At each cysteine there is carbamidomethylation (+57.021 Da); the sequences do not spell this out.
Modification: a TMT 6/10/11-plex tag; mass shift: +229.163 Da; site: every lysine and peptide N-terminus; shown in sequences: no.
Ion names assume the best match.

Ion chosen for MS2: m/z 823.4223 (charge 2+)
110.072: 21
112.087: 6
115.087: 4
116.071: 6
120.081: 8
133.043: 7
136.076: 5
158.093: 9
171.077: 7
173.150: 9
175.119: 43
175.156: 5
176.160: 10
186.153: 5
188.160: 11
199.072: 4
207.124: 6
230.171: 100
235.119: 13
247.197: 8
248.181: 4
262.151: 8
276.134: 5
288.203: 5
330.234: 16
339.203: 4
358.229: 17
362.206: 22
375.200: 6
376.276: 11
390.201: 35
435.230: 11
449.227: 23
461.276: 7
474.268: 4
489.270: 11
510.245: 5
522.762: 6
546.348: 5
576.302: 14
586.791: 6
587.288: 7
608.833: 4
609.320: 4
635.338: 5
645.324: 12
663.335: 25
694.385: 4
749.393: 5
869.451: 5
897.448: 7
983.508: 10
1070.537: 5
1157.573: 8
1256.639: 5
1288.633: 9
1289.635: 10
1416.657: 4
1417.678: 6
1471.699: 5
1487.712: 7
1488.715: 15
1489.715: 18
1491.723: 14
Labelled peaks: 110.07 is immonium H; 112.09 is immonium R-17; 120.08 is immonium F; 133.04 is immonium C(cam); 158.09 is y1-17; 175.12 is y1; 207.12 is internal PH-28; 230.17 is cleaved tag; 235.12 is internal PH; 276.13 is internal FQ; 362.21 is a1; 375.20 is y3; 390.20 is b1; 449.23 is b6^2+; 461.28 is a2; 474.27 is y4; 489.27 is b2; 510.25 is internal PHFQ; 522.76 is b7^2+; 576.30 is b3; 586.79 is b8^2+; 587.29 is b8^2+ M+1; 609.32 is internal PHFQV; 635.34 is a4; 645.32 is b4-18; 663.34 is b4; 749.39 is y6; 869.45 is a6; 897.45 is b6; 983.51 is y8; 1070.54 is y9; 1157.57 is y10; 1256.64 is y11
Likeliest peptide: CVSSPHFQVAER (confidence 99%)
Mods: only the fixed ones
Molecular formula: C68[13C]4H113N20[15N]O21S
Calculated monoisotopic mass: 1644.8245 Da
Mass error: +3.4 ppm
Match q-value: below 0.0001
Measured neutral mass: 1644.830 Da

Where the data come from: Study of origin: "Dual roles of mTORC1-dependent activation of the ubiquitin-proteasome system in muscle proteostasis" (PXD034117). This one is from Mus musculus. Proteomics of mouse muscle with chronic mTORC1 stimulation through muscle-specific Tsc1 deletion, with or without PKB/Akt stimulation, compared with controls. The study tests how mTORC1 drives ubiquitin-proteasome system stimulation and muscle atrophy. Recorded for this sample: material: skeletal muscle. For digestion, trypsin was used. Analysis was carried out on Q Exactive HF.